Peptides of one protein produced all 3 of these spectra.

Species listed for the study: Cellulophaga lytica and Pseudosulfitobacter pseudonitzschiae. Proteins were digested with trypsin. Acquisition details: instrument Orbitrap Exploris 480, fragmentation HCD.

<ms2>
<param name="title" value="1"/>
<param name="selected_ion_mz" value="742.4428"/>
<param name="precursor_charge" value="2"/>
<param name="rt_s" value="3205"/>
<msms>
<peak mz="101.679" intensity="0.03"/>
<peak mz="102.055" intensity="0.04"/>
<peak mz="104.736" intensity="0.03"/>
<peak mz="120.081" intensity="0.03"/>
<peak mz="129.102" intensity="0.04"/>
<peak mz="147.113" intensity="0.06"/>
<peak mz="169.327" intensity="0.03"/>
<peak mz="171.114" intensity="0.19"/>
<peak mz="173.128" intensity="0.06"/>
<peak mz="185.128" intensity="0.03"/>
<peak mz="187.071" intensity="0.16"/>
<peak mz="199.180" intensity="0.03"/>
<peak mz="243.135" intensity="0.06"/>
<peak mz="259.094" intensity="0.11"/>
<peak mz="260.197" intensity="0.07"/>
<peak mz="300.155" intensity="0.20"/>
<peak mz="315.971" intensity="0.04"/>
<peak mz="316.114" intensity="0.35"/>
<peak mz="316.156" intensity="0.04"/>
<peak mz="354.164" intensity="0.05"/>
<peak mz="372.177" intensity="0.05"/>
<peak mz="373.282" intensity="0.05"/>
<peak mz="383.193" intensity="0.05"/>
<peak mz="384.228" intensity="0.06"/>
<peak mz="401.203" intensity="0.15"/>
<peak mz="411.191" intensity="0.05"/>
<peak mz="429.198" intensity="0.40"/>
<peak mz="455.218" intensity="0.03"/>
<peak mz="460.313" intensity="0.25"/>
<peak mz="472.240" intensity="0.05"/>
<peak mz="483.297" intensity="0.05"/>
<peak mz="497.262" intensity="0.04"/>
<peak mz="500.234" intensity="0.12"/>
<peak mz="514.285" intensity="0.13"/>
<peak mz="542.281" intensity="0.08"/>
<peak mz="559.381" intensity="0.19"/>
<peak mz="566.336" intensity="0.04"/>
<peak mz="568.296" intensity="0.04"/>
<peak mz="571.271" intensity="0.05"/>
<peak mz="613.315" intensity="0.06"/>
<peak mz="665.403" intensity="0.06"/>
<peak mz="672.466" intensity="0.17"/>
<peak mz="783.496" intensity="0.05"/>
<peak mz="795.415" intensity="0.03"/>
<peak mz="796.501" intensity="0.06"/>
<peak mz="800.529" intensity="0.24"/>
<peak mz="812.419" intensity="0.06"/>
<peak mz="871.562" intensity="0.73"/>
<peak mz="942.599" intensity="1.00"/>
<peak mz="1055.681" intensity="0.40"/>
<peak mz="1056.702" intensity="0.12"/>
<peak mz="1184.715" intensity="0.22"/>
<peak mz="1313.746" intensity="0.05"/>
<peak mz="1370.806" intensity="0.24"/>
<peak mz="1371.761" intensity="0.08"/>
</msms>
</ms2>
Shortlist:
1. IGEELAAQIVSLLK	near certain
Fragment matches:
  147.11 y1
  260.20 y2
  373.28 y3
  460.31 y4
  559.38 y5
  672.47 y6
  800.53 y7
  871.56 y8
  942.60 y9
  1055.68 y10
  1184.72 y11
  1370.81 y13
  171.11 b2
  300.16 b3
  429.20 b4
  542.28 b5
  613.32 b6
  812.42 b8
  129.10 y1-H2O
  783.50 y7-NH3
  411.19 b4-H2O
  401.20 a4
  514.29 a5
  185.13 internal LA
  187.07 internal GE
  243.14 internal EL
  259.09 internal EE
  316.11 internal GEE
  354.16 internal EEL-H2O
  372.18 internal EEL
  102.06 imm. E

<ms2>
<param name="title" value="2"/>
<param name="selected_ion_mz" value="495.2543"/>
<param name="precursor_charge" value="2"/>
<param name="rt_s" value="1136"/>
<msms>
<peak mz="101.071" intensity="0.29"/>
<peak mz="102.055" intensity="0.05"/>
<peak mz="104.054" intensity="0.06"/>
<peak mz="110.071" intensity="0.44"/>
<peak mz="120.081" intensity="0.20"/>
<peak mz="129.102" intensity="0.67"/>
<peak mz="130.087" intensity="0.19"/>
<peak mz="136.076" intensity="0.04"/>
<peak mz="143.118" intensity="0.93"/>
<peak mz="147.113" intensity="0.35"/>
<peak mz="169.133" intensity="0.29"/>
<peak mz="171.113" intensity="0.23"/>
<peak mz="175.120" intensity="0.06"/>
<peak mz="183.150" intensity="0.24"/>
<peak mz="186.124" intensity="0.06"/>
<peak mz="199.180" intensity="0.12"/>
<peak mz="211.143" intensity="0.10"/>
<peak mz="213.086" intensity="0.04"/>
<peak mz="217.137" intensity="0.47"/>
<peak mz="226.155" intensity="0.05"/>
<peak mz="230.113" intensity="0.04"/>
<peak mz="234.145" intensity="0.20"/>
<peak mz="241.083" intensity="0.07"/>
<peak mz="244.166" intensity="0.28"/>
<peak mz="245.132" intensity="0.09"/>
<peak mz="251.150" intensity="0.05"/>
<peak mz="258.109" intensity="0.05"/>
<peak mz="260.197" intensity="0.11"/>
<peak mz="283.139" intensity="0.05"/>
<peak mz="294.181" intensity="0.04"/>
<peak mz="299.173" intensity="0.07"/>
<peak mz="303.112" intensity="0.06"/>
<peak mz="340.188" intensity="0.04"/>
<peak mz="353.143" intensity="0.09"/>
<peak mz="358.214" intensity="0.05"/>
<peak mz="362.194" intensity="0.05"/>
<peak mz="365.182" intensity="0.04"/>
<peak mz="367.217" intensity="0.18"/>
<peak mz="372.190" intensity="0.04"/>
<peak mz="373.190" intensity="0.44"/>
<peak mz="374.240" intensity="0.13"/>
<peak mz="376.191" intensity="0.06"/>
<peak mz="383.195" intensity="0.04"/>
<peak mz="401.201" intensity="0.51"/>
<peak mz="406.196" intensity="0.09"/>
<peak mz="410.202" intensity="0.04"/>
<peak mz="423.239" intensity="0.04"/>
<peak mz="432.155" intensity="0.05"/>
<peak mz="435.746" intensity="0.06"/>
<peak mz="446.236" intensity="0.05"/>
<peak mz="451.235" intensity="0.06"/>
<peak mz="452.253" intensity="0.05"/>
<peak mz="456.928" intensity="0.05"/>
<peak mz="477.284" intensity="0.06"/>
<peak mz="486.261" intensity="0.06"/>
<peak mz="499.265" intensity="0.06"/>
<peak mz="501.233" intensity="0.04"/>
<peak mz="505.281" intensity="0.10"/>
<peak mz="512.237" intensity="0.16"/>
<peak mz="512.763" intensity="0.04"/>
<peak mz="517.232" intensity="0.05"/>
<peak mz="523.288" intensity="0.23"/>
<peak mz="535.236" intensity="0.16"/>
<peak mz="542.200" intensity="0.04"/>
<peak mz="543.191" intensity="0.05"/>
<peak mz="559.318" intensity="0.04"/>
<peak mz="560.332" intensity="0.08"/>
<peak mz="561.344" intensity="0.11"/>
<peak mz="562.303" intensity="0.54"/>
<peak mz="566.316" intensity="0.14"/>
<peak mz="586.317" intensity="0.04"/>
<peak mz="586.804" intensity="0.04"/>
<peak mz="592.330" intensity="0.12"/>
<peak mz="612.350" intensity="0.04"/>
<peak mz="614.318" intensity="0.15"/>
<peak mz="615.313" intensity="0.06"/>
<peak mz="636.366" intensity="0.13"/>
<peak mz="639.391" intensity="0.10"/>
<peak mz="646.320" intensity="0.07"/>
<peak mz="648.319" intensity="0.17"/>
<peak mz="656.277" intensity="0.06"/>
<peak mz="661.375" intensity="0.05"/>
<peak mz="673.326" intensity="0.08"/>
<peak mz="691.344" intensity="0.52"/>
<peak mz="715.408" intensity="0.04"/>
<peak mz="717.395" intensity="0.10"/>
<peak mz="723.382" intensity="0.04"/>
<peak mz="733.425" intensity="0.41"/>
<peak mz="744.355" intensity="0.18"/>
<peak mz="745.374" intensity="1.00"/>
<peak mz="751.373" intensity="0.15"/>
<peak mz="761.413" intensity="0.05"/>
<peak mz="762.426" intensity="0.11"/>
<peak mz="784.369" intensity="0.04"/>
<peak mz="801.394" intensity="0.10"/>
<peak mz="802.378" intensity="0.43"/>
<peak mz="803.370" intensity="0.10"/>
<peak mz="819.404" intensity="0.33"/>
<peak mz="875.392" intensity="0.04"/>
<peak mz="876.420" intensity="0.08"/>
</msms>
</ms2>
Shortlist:
1. IMPLEGDSK	near certain
Fragment matches:
  147.11 y1
  234.15 y2
  406.20 y4
  535.24 y5
  648.32 y6
  745.37 y7
  373.19 y7²⁺
  876.42 y8
  245.13 b2
  129.10 y1-H2O
  130.09 y1-NH3
  217.14 a2
  340.19 internal PLE
  512.24 internal PLEGD
  102.06 imm. E
  104.05 imm. M

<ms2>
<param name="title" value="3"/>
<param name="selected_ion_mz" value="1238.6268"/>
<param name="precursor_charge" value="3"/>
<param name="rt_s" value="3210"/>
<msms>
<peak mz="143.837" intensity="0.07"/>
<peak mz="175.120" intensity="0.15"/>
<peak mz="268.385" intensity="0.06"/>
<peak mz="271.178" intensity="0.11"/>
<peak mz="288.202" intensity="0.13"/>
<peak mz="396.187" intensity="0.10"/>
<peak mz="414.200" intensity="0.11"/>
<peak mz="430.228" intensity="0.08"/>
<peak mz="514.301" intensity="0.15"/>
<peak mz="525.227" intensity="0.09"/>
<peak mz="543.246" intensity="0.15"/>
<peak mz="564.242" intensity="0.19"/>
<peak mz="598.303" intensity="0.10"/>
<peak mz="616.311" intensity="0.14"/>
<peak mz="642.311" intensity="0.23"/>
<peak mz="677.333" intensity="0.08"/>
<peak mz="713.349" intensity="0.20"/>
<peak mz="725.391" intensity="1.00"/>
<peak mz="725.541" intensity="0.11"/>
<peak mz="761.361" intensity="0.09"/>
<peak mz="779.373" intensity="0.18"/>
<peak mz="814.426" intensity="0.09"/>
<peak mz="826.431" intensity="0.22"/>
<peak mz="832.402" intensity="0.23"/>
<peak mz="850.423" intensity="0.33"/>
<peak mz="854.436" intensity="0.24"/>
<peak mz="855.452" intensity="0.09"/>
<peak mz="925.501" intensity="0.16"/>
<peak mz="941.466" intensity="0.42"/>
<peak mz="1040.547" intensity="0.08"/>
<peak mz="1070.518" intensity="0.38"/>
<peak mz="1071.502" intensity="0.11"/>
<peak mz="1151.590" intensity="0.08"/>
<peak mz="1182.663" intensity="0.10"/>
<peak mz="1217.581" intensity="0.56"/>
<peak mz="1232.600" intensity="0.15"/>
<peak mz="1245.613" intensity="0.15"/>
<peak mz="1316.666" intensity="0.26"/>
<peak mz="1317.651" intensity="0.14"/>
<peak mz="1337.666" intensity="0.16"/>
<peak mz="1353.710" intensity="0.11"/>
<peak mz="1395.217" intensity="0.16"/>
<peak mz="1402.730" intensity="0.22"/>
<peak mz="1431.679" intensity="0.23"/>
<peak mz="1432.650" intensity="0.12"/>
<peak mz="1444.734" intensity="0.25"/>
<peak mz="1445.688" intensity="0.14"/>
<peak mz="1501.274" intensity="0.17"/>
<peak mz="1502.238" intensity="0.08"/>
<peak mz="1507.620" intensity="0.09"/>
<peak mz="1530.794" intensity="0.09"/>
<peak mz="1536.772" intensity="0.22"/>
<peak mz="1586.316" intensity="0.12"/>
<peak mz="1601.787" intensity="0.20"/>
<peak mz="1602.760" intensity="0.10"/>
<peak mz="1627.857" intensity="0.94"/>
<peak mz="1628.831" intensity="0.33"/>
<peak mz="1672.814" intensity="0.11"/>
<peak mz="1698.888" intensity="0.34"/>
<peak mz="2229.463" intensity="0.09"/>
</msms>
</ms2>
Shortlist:
1. GGALDEVALVDALEENKVAFAGLDVFESEPNPEIR	near certain
Fragment matches:
  175.12 y1
  288.20 y2
  514.30 y4
  725.39 y6
  854.44 y7
  941.47 y8
  1070.52 y9
  1217.58 y10
  1316.67 y11
  1431.68 y12
  1601.79 y14
  1672.81 y15
  1245.61 y22²⁺
  1337.67 y24²⁺
  1444.73 y26²⁺
  1501.27 y27²⁺
  1536.77 y28²⁺
  1586.32 y29²⁺
  414.20 b5
  543.25 b6
  642.31 b7
  713.35 b8
  826.43 b9
  925.50 b10
  1353.71 b14
  271.18 y2-NH3
  396.19 b5-H2O
  525.23 b6-H2O
  1232.60 precursor-H2O³⁺

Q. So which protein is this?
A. Phosphoglycerate dehydrogenase (Celly_2991, F0RCS6, Cellulophaga lytica).

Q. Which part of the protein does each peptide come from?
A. IMPLEGDSK (123-131), GGALDEVALVDALEENKVAFAGLDVFESEPNPEIR (246-280), IGEELAAQIVSLLK (304-317).

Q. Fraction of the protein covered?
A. In residues: 58 of 317, or 18%.